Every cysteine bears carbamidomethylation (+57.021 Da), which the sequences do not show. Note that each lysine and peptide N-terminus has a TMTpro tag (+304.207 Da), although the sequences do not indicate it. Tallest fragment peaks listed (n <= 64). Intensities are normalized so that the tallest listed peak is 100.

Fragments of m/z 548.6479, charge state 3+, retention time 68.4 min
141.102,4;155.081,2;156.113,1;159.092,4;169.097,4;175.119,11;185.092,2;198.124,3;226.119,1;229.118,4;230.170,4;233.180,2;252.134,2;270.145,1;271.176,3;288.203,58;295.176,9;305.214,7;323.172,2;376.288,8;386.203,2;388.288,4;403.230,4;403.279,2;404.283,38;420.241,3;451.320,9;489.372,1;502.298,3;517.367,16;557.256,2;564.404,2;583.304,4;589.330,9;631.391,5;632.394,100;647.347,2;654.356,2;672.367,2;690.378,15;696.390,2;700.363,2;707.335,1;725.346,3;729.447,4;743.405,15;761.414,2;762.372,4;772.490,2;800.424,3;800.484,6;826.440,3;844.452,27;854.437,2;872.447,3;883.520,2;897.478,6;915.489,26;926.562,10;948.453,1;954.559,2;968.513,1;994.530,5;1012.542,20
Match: VIDPAT(-h2o)ATSVDLR (confidence 0.80) / VIDPATAT(-h2o)SVDLR (confidence 0.10)
The site of the modification is ambiguous.
Taxon: Rattus norvegicus
Labelled peaks, taking the likeliest candidate: 632.39 b3 | 288.20 y2 | 404.28 b1 | 844.45 y8 | 915.49 y9 | 1012.54 y10 | 517.37 b2 | 743.41 y7-H2O | 690.38 y6 | 175.12 y1 | 926.56 a7 | 589.33 y5 | 376.29 a1 | 305.21 cleaved tag | 897.48 y9-H2O | 800.48 b5 | 994.53 y10-H2O | 141.10 int PA-CO | 403.23 y3 | 229.12 int ID | 729.45 b4 | 169.10 int PA | 826.44 y8-H2O | 271.18 y2-NH3 | 502.30 y4 | 252.13 int PAT(-h2o) | 323.17 int PAT(-h2o)A | 761.41 y7 | 672.37 y6-H2O | 155.08 int AT(-h2o) | 883.52 b6 | 954.56 b7 | 772.49 a5 | 386.20 y3-NH3 | 226.12 int AT(-h2o)A | 489.37 a2

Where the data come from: Organism of origin: Rattus norvegicus. For digestion, trypsin was used. Mass spectrometer: Q Exactive HF.